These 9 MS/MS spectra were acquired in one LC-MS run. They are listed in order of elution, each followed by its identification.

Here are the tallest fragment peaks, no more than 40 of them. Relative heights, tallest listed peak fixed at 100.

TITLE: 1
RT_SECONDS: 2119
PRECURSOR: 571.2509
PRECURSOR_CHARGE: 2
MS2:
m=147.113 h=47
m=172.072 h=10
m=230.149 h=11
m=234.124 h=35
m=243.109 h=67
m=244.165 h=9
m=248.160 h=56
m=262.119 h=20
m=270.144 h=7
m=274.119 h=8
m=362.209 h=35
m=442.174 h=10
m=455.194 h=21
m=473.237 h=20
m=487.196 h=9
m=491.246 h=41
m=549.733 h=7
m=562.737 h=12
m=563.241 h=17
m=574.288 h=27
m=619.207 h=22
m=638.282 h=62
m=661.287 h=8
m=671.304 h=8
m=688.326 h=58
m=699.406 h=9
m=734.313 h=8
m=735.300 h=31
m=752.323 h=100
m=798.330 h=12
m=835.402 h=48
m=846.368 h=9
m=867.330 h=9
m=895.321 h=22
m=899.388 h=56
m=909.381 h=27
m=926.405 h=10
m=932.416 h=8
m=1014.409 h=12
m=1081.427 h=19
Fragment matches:
- 147.113: y1 +K
- 248.160: y2 +T
- 491.246: y4 +EN
- 638.282: y5 +M(+15.99)
- 752.323: y6 +N
- 899.388: y7 +F
- 243.109: b3 +AGN
- 230.149: y2-18
- 473.237: y4-18
- 688.326: y6-64
- 734.313: y6-18
- 735.300: y6-17
- 487.196: b5-17
- 562.737: p-17^2+
- 172.072: int. GN
- 234.124: int. NF-28
- 262.119: int. NF
Proposed peptide: AGNFNM(+15.99)ENTK
Chance of being right: 99%
Runners-up: nothing close
Elemental formula: C46H72N14O18S; Monoisotopic mass: 1140.4870 Da; Species: Bdellovibrio bacteriovorus; Stretches of unproven order: A1-N3, E7-N8

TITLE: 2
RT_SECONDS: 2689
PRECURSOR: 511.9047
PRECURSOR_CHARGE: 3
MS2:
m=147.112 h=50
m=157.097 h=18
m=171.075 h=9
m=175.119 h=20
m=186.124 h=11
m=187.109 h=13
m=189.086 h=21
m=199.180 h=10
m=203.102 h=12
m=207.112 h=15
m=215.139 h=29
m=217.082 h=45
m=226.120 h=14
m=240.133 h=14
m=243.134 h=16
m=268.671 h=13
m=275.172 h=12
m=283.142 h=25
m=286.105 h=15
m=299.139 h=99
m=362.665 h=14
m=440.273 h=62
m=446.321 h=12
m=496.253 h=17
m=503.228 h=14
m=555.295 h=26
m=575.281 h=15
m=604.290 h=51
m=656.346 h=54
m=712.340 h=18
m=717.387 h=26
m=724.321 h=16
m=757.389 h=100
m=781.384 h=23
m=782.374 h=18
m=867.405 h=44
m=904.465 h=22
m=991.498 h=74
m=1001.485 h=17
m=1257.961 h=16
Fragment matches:
- 175.119: y1 +R
- 440.273: y3 +HK
- 555.295: y4 +D
- 656.346: y5 +T
- 757.389: y6 +T
- 904.465: y7 +F
- 991.498: y8 +S
- 496.253: y8^2+
- 604.290: y10^2+ +SE
- 299.139: a2
- 189.086: int. SE-28
- 203.102: int. TT
- 217.082: int. SE
Proposed peptide: YYSESFTTDHKR
Chance of being right: 99%
Runners-up: nothing close
Elemental formula: C68H96N18O23; Monoisotopic mass: 1532.6896 Da; Species: Bdellovibrio bacteriovorus; Stretches of unproven order: S3-E4, H10-K11

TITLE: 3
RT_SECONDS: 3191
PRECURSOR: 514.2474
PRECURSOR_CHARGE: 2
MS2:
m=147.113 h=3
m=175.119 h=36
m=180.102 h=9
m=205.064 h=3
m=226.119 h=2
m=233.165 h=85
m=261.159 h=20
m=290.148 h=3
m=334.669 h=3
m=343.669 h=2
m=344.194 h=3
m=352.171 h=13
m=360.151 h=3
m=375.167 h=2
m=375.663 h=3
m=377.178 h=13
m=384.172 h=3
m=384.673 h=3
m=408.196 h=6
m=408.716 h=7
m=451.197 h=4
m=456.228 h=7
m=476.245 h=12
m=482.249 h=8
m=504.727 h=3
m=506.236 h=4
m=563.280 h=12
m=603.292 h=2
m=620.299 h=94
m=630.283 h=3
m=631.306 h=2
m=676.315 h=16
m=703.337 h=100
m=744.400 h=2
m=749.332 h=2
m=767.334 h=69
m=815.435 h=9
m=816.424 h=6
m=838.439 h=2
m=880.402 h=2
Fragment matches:
- 175.119: y1 +R
- 290.148: y2 +D
- 377.178: y3 +S
- 476.245: y4 +V
- 563.280: y5 +S
- 620.299: y6 +G
- 767.334: y7 +M(+15.99)
- 384.172: y7^2+
- 261.159: b2 +FI
- 408.196: b3 +M(+15.99)
- 360.151: y3-17
- 703.337: y7-64
- 749.332: y7-18
- 352.171: y7-64^2+
- 375.167: y7-18^2+
- 375.663: y7-17^2+
- 816.424: y8-64
- 344.194: b3-64
- 233.165: a2
- 482.249: p-64^2+
- 205.064: int. M(+15.99)G
Proposed peptide: FIM(+15.99)GSVSDR
Chance of being right: 99%
Runners-up: nothing close
Elemental formula: C43H70N12O15S; Monoisotopic mass: 1026.4804 Da; Species: Escherichia coli; Stretches of unproven order: F1-I2

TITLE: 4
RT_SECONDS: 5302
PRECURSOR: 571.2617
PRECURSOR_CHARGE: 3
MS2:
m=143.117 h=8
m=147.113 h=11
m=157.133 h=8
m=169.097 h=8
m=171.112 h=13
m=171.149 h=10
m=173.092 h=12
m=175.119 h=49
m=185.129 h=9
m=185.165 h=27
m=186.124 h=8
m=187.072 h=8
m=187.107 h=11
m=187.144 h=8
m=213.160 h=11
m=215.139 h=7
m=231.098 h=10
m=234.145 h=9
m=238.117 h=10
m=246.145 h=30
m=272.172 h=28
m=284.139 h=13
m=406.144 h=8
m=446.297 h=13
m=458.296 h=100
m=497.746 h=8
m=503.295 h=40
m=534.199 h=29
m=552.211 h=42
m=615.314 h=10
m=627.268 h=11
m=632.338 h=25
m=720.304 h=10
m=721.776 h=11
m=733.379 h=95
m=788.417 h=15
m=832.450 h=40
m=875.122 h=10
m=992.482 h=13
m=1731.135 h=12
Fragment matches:
- 175.119: y1 +R
- 503.295: y4 +NTL
- 632.338: y5 +E
- 733.379: y6 +T
- 832.450: y7 +V
- 992.482: y8 +C(+57.02)
- 552.211: b4
- 720.304: b6 +PA
- 186.124: y3-18^2+
- 615.314: y5-17
- 406.144: b3-17
- 534.199: b4-18
- 169.097: int. PA
- 187.144: int. TL-28
- 215.139: int. TL
- 231.098: int. TE
Proposed peptide: QYMEPAC(+57.02)VTENTLR
Chance of being right: 99%
Runners-up: nothing close
Elemental formula: C71H114N20O25S2; Monoisotopic mass: 1710.7705 Da; Species: Bdellovibrio bacteriovorus; Stretches of unproven order: Q1-E4, P5-A6, N11-L13

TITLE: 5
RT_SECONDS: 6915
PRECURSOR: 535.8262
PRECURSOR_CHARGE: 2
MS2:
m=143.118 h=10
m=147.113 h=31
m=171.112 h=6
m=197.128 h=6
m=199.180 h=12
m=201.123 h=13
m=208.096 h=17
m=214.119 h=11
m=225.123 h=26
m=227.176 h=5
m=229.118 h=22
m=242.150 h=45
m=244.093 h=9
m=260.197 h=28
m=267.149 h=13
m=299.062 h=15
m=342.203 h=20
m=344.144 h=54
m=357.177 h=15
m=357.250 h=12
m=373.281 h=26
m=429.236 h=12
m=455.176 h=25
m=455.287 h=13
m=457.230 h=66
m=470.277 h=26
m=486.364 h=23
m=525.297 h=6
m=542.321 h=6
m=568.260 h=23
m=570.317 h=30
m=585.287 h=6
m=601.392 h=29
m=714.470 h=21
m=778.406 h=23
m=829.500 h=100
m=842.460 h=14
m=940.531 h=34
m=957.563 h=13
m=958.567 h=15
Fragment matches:
- 147.113: y1 +K
- 260.197: y2 +I
- 373.281: y3 +L
- 486.364: y4 +L
- 601.392: y5 +D
- 714.470: y6 +I
- 829.500: y7 +D
- 957.563: y8 +Q
- 242.150: b2 +LQ
- 357.177: b3 +D
- 585.287: b5 +ID
- 940.531: y8-17
- 470.277: y8-18^2+
- 225.123: b2-17
- 568.260: b5-17
- 199.180: int. LL-28
- 201.123: int. DI-28
- 227.176: int. LL
- 229.118: int. DI
- 244.093: int. QD
- 342.203: int. IDL
- 344.144: int. DID
- 455.287: int. IDLL
- 457.230: int. DIDL
- 958.567: y8 13C
Proposed peptide: LQDIDLLIK
Chance of being right: 99%
Runners-up: nothing close
Elemental formula: C49H87N11O15; Monoisotopic mass: 1069.6383 Da; Stretches of unproven order: none

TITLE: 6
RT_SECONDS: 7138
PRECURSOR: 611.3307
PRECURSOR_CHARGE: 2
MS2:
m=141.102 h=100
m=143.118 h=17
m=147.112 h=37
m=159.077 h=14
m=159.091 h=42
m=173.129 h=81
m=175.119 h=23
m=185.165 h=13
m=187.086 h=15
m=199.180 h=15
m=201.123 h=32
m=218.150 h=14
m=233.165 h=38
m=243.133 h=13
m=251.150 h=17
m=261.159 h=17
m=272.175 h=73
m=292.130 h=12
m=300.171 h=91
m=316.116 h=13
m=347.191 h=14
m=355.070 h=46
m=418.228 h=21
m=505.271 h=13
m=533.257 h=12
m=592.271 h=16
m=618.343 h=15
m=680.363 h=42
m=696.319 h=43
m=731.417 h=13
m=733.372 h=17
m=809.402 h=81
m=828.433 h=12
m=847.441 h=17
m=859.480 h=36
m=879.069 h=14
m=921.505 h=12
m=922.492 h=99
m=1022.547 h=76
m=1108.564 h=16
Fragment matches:
- 147.112: y1 +K
- 218.150: y2 +A
- 347.191: y3 +E
- 418.228: y4 +A
- 533.257: y5 +D
- 696.319: y6 +Y
- 809.402: y7 +I
- 922.492: y8 +I
- 1108.564: y9 +W
- 300.171: b2 +IW
- 201.123: y2-17
- 272.175: a2
- 316.116: int. DAE
- 159.091: Imm-W
Proposed peptide: IWIIYDAEAK
Chance of being right: 99%
Runners-up: nothing close
Elemental formula: C59H88N12O16; Monoisotopic mass: 1220.6441 Da; Species: Bdellovibrio bacteriovorus; Stretches of unproven order: none

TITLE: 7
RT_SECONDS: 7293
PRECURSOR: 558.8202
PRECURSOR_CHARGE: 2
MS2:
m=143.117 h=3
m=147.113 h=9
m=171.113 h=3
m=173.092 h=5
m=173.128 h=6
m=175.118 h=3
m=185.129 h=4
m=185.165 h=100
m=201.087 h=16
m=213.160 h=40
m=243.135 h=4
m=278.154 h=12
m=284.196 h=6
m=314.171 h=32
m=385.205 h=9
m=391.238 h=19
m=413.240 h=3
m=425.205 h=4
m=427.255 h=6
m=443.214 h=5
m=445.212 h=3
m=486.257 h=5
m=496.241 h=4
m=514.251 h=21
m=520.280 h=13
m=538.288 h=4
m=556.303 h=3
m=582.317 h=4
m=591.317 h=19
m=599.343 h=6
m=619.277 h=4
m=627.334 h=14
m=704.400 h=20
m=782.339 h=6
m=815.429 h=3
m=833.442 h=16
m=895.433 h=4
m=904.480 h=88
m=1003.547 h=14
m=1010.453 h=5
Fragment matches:
- 147.113: y1 +K
- 278.154: y2 +M
- 391.238: y3 +L
- 520.280: y4 +E
- 591.317: y5 +A
- 704.400: y6 +L
- 833.442: y7 +E
- 904.480: y8 +A
- 1003.547: y9 +V
- 213.160: b2 +IV
- 284.196: b3 +A
- 413.240: b4 +E
- 815.429: y7-18
- 185.165: a2
- 143.117: int. VA-28
- 171.113: int. VA
- 173.092: int. AE-28
- 185.129: int. LA
- 201.087: int. AE
- 243.135: int. EL
- 314.171: int. AEL
- 385.205: int. AELA
- 427.255: int. LAEL
- 443.214: int. ELAE
- 445.212: int. AELM
Proposed peptide: IVAELAELMK
Chance of being right: 99%
Runners-up: nothing close
Elemental formula: C50H89N11O15S; Monoisotopic mass: 1115.6260 Da; Species: Bdellovibrio bacteriovorus; Stretches of unproven order: none

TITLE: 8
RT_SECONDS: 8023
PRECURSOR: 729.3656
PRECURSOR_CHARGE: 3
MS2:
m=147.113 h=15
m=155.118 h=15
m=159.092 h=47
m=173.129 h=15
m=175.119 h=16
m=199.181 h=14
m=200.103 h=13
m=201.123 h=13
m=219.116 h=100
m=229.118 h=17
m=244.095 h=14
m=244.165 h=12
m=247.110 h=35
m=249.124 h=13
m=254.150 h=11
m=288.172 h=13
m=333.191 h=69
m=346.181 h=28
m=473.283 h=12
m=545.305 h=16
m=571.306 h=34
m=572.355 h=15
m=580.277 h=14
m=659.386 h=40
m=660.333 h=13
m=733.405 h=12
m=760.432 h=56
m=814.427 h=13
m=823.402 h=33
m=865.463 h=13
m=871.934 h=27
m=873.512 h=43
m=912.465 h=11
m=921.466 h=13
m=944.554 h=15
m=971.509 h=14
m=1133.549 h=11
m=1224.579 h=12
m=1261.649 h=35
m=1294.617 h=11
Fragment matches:
- 147.113: y1 +K
- 333.191: y2 +W
- 823.402: y6
- 1261.649: y10
- 247.110: b2 +M(+15.99)V
- 346.181: b3 +V
- 219.116: a2
- 201.123: int. DI-28
- 229.118: int. DI
- 159.092: Imm-W
Proposed peptide: M(+15.99)VVVDIDHPEVLDFIDWK
Chance of being right: 90%
Runners-up: nothing close
Elemental formula: C101H152N22O30S; Monoisotopic mass: 2185.0765 Da; Species: Bdellovibrio bacteriovorus; Stretches of unproven order: M1-V2, V4-H8, P9-L12, D13-D16

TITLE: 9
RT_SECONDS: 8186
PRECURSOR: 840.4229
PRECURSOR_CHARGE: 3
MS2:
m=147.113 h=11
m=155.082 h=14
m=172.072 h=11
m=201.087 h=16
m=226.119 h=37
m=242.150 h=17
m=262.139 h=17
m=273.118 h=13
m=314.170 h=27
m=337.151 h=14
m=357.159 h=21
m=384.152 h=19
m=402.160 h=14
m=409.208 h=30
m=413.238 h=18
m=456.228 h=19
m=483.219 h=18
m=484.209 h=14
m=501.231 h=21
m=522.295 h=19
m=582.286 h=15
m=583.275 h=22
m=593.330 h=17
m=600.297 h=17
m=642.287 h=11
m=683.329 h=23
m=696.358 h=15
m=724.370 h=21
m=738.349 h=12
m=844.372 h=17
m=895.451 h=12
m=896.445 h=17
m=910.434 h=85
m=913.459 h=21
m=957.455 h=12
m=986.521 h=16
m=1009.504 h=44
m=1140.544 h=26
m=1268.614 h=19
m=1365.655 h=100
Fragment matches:
- 147.113: y1 +K
- 262.139: y2 +D
- 409.208: y3 +F
- 522.295: y4 +L
- 593.330: y5 +A
- 724.370: y6 +M
- 910.434: y8 +GE
- 1009.504: y9 +V
- 1140.544: y10 +M
- 1268.614: y12 +GA
- 1365.655: y13 +P
- 683.329: y13^2+
- 172.072: b2 +GN
- 273.118: b3 +T
- 402.160: b4 +E
- 501.231: b5 +V
- 600.297: b6 +V
- 913.459: b9 +IAE
- 738.349: y14-18^2+
- 384.152: b4-18
- 483.219: b5-18
- 484.209: b5-17
- 582.286: b6-18
- 583.275: b6-17
- 696.358: b7-17
- 895.451: b9-18
- 896.445: b9-17
- 155.082: int. PG
- 201.087: int. AE
- 226.119: int. QP
- 242.150: int. IQ
- 314.170: int. IAE
- 357.159: int. PGAM
- 413.238: int. VIAE
- 456.228: int. PGAMV
Proposed peptide: GNTEVVIAEIQPGAMVGEMALFDK
Chance of being right: 99%
Runners-up: nothing close
Elemental formula: C110H179N27O36S2; Monoisotopic mass: 2518.2447 Da; Species: Bdellovibrio bacteriovorus; Stretches of unproven order: G1-N2, I7-E9, I10-Q11, G13-A14, G17-E18

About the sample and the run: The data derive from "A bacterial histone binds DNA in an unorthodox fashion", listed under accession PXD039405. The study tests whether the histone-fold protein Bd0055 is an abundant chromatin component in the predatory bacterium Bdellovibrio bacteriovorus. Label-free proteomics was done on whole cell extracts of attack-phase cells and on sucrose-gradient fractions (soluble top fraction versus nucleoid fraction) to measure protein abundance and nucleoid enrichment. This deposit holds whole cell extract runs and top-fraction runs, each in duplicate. Sample details: organism: Bdellovibrio bacteriovorus; material: cells; extract: whole cell extract; method: Q Exactive, HCD, 120 min gradient. Proteins were cut into peptides with trypsin. Dissociation method: HCD.